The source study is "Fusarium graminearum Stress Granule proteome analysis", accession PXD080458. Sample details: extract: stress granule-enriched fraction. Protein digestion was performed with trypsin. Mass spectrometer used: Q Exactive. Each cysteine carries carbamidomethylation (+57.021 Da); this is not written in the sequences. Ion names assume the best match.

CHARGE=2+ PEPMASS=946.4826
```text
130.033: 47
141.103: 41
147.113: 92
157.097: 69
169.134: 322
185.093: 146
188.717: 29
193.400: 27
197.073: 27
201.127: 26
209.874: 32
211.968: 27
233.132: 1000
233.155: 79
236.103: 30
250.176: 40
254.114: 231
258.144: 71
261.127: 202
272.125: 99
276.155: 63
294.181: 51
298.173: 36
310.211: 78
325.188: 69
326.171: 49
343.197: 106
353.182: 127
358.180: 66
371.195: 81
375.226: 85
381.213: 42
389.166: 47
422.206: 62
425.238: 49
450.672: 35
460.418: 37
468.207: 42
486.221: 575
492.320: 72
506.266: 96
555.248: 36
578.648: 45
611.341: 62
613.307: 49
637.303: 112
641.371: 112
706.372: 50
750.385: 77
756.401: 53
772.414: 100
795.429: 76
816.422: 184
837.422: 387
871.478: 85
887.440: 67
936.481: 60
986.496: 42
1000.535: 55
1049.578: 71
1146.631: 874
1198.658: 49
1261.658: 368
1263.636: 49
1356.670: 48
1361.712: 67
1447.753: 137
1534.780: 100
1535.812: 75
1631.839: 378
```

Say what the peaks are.
ion	m/z
y1	147.113
y2	276.155
y3	375.226
y4	506.266
y5	637.303
y6	750.385
y7	837.422
y8	936.481
y9	1049.578
y10	1146.631
y11	1261.658
y13	1447.753
y14	1534.780
y15	1631.839
y15++	816.422
b2	261.127
b3	358.180
y2-H2O	258.144
b3-CH4SO	294.181
b4-CH4SO	381.213
b6-H2O	613.307
a2	233.132
PS-CO internal	157.097
PS internal	185.093
PSS-H2O internal	254.114
PSS internal	272.125
PLV internal	310.211
DPL internal	326.171
PSSV internal	371.195
SSVD internal	389.166
VDPL internal	425.238
PSSVD internal	486.221
PLVSLM internal	641.371

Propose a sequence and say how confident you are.
M[+15.9949]LPSSVDPLVSLMMVEK, probability 99%

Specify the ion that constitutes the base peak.
m/z 233.132 = a2; the first 2 residues (ML), charge 1+, minus CO.

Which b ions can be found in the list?
b2 and b3.